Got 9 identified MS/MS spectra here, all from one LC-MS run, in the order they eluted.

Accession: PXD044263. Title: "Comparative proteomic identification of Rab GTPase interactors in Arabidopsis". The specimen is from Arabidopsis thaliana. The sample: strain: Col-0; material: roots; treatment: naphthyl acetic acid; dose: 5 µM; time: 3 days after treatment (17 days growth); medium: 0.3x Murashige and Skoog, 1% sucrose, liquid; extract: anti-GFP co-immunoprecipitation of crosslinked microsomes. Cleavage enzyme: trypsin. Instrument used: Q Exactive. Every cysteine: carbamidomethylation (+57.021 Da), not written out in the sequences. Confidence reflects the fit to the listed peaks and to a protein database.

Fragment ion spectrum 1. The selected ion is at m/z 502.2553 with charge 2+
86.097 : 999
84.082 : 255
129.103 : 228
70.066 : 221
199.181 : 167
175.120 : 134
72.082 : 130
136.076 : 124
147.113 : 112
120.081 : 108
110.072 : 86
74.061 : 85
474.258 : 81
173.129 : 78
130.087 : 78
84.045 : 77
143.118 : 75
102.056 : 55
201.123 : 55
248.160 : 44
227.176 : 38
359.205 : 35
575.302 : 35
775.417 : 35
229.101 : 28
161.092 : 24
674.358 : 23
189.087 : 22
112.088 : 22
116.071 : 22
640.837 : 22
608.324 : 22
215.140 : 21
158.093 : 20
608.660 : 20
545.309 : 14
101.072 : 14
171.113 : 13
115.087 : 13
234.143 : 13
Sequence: TLDEADLAR
ID confidence: 0.99
What each peak is:
a1+	74.061
immonium E-H2O	84.045
immonium L/I	86.097
immonium E	102.056
immonium R-NH3	112.088
y1-NH3+	158.093
y1+	175.120
b2+	215.140
y4+	474.258
y5+	545.309
y6+	674.358

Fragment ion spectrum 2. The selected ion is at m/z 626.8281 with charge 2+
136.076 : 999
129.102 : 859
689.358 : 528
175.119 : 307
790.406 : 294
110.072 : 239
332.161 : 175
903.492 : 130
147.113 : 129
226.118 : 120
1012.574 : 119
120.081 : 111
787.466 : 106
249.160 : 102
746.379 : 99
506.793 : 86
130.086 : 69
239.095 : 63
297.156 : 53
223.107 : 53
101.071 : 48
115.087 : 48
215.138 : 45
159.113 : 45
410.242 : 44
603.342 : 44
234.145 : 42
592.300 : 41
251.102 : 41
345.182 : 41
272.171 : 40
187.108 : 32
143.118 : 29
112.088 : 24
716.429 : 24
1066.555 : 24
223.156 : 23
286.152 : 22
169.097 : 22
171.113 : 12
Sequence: VSYITPSTTQR
ID confidence: 0.99
What each peak is:
immonium Q	101.071
immonium R-NH3	112.088
immonium Y	136.076
a2+	159.113
b2-H2O+	169.097
y1+	175.119
b2+	187.108
int. IT	215.138
int. SY-CO	223.107
int. SY	251.102
y2-NH3+	286.152
b3-H2O+	332.161
y6++	345.182
y5+	592.300
y6+	689.358
y7+	790.406
y8+	903.492
y9+	1066.555

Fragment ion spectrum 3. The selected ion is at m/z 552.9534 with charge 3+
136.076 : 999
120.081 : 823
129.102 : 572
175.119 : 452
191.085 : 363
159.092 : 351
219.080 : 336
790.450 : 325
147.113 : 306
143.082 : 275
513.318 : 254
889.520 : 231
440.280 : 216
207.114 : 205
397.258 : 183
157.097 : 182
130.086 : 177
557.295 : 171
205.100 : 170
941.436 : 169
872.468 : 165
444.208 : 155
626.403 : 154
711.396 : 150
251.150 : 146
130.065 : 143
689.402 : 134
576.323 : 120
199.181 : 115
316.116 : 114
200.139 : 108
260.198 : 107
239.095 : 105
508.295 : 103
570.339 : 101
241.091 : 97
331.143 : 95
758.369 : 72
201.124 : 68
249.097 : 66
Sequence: KAEDLAGNFWQHLK
ID confidence: 0.99
What each peak is:
immonium F	120.081
y1-H2O+	129.102
y1-NH3+	130.086
y1+	147.113
immonium W	159.092
b2+	200.139
y2+	260.198
int. AED	316.116
y3+	397.258
b4+	444.208
y4-NH3+	508.295
b5+	557.295
y5+	711.396

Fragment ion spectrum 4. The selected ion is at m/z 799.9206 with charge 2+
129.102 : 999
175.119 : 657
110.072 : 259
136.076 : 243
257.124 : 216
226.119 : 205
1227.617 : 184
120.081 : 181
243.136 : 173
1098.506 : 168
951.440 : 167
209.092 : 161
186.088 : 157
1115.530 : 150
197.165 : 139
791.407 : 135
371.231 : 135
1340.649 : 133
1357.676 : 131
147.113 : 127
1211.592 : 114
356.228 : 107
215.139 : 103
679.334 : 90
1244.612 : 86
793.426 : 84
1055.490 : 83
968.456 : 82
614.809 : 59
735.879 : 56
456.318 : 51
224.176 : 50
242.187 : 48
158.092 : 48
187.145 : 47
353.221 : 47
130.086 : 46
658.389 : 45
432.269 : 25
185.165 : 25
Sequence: KLEIFFMEETRR
ID confidence: 0.99
What each peak is:
immonium F	120.081
y1-NH3+	158.092
y1+	175.119
int. LE-CO	215.139
b2-H2O+	224.176
b2+	242.187
int. LE	243.136
b3-H2O+	353.221
b3+	371.231
y3+	432.269
y9++	614.809
y10++	679.334
y11++	735.879
parent-NH3++	791.407
y7-NH3+	951.440
y7+	968.456
y8-NH3+	1098.506
y8+	1115.530
y9-NH3+	1211.592
y10-NH3+	1340.649
y10+	1357.676

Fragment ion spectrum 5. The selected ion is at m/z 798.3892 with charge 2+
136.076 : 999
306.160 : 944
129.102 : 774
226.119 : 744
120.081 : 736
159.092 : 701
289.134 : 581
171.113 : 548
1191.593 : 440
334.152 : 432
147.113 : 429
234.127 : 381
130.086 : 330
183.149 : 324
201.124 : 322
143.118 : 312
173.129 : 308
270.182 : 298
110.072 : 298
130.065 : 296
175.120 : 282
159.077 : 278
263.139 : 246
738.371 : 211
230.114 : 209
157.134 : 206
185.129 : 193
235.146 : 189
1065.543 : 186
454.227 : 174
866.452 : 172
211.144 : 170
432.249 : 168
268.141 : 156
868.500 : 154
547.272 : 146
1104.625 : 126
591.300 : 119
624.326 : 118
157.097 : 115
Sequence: WFAPLNEFSELDK
ID confidence: 0.90
What each peak is:
immonium F	120.081
y1-H2O+	129.102
y1-NH3+	130.086
y1+	147.113
immonium W	159.092
a2+	306.160
b2+	334.152
y5+	591.300
y6+	738.371
y10+	1191.593

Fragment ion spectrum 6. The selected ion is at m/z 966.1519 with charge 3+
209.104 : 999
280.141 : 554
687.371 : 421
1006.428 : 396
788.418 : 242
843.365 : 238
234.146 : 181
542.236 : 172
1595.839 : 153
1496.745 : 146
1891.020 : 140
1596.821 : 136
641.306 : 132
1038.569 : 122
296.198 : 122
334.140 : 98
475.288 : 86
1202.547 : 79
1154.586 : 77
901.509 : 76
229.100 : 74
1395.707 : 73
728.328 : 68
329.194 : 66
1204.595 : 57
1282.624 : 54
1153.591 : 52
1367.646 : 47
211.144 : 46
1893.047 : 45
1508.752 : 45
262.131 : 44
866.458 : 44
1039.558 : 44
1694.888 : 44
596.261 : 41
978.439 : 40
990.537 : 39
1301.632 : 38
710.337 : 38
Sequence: AHAFDVSDYPVVVTLEDHLTPDLQSK
ID confidence: 0.99
What each peak is:
b2+	209.104
y2+	234.146
b3-H2O+	262.131
b3+	280.141
int. PVV	296.198
int. AFD	334.140
y4+	475.288
b5+	542.236
b6+	641.306
y6+	687.371
b7-H2O+	710.337
b7+	728.328
y7+	788.418
b8+	843.365
y8+	901.509
a9+	978.439
b9+	1006.428
y9+	1038.569
y10+	1153.591
b11+	1202.547
y11+	1282.624
b12+	1301.632
y12+	1395.707
y13+	1496.745
y14+	1595.839
b15-H2O+	1596.821
y15+	1694.888
y17+	1891.020

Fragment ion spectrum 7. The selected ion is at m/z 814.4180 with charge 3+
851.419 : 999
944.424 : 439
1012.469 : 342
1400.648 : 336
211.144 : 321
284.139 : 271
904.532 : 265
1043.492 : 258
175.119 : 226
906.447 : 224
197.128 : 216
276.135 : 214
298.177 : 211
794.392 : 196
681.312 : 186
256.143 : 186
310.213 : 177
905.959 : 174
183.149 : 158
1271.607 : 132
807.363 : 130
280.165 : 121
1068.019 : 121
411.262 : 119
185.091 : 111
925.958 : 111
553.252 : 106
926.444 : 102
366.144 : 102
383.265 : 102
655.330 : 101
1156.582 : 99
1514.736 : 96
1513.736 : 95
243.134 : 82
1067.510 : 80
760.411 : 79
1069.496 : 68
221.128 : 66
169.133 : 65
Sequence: AGFLELPSLIEDIVHCTELER
ID confidence: 0.99
What each peak is:
y1+	175.119
b3+	276.135
int. LPS-H2O	280.165
int. LPS	298.177
int. LPSL	411.262
int. PSLIED	655.330
y6+	807.363
y15++	905.959
y7+	944.424
y8+	1043.492
y9+	1156.582
y10+	1271.607
y11+	1400.648
y12+	1513.736
y12+ isotope	1514.736

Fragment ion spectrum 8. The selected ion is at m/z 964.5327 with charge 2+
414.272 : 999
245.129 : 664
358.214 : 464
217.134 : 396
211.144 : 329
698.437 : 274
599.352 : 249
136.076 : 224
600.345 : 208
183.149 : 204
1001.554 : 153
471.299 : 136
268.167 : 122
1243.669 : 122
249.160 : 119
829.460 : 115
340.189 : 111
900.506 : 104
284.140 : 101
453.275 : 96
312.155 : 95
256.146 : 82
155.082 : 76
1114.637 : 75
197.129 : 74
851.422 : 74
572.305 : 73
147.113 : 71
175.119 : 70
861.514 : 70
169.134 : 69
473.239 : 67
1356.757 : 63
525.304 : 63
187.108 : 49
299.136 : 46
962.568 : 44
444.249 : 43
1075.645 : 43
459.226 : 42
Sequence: DVPFLIELTAMVGQPGLK
ID confidence: 0.99
What each peak is:
y1+	147.113
a2+	187.108
int. PGL	268.167
b3+	312.155
int. PFL	358.214
y4+	414.272
b4+	459.226
int. PFLI	471.299
y5-NH3+	525.304
b5+	572.305
y6+	599.352
y8+	829.460
y9+	900.506
y10+	1001.554
y11+	1114.637
y12+	1243.669
y13+	1356.757

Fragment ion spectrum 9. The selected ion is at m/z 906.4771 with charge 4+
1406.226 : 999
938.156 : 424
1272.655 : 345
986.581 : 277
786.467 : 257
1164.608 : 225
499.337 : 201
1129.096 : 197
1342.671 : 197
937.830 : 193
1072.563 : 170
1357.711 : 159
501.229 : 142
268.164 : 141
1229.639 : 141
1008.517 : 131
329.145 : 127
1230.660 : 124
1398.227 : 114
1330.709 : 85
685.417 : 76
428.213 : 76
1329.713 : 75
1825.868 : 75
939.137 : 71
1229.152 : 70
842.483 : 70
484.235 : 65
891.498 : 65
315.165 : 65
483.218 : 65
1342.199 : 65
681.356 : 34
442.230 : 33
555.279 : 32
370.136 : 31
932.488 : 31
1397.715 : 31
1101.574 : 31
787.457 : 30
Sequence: VVGGDISAIPGLSEAIEETIRDAVEDSITWPVRK
ID confidence: 0.90
What each peak is:
int. IPG	268.164
int. VGGD	329.145
b5+	428.213
y4+	499.337
int. PGLSEA	555.279
b8-H2O+	681.356
y5+	685.417
y6+	786.467
b10-H2O+	891.498
y25+++	937.830
y25+++ isotope	938.156
y8+	986.581
y18++	1072.563
y19++	1129.096
y20++	1164.608
y21++	1229.152
y10+	1230.660
y22++	1272.655
y11+	1329.713
y11+ isotope	1330.709
y24++	1357.711
y25-NH3++	1397.715
y25++	1406.226